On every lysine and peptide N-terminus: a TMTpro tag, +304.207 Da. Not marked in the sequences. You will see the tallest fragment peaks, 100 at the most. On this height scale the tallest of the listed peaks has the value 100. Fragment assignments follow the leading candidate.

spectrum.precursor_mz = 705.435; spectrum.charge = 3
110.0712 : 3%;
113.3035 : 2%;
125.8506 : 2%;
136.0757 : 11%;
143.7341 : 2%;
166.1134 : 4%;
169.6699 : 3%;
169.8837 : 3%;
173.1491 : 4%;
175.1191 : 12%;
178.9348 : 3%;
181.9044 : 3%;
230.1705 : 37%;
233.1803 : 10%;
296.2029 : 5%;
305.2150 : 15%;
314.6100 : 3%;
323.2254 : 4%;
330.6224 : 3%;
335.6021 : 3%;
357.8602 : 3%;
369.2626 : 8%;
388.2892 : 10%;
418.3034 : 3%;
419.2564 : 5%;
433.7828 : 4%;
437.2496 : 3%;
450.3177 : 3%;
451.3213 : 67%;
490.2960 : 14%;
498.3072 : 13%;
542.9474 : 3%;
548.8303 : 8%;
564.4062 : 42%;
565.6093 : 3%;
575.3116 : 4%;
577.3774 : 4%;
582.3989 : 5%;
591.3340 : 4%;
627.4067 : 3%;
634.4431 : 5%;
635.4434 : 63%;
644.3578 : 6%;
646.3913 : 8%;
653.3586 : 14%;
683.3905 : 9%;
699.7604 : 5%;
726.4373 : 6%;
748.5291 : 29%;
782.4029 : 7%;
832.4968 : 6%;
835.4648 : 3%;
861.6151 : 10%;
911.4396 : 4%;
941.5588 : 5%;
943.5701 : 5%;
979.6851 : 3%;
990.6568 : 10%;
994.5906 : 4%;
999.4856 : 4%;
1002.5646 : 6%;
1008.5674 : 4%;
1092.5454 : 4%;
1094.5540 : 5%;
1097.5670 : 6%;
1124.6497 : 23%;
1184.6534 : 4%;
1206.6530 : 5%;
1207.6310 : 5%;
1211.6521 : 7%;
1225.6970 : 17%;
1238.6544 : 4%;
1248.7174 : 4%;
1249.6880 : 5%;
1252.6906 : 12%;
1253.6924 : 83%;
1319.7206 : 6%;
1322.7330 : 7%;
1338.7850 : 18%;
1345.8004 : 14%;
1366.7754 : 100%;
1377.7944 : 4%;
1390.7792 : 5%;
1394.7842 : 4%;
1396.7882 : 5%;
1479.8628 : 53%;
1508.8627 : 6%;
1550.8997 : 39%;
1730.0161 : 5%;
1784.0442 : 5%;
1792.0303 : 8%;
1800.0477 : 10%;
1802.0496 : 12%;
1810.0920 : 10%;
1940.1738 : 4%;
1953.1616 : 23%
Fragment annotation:
ion	m/z
y1 +K	451.3213
y2 +L	564.4062
y3 +A	635.4434
y4 +I	748.5291
y5 +L	861.6151
y6 +E	990.6568
y9 +EEE	1377.7944
b1 2+ +K	369.2626
b2 2+ +E	433.7828
b3 2+ +E	498.3072
b4 +E	1124.6497
b5 +E	1253.6924
b6 +L	1366.7754
b7 +I	1479.8628
b8 +A	1550.8997
b9 2+ +L	832.4968
a5	1225.6970
a6	1338.7850
parent-NH3 3+	699.7604
whole tag	305.2150
Candidate: KEEEELIALK 99%
Backbone bonds with an ion: 9 of 9
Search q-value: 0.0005
Residues whose order the peaks leave open: none

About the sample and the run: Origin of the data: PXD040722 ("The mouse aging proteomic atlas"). Sample origin: Mus musculus. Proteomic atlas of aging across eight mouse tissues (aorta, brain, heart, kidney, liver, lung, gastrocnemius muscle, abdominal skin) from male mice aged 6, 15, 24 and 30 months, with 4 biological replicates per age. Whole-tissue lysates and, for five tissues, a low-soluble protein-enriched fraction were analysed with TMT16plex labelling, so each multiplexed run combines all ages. The sample: strain: C57BL/6J; genotype: wild type; mixed in run: ages 6, 15, 24 and 30 months. Peptides were produced with trypsin as the protease. Source instrument: Orbitrap Fusion Lumos.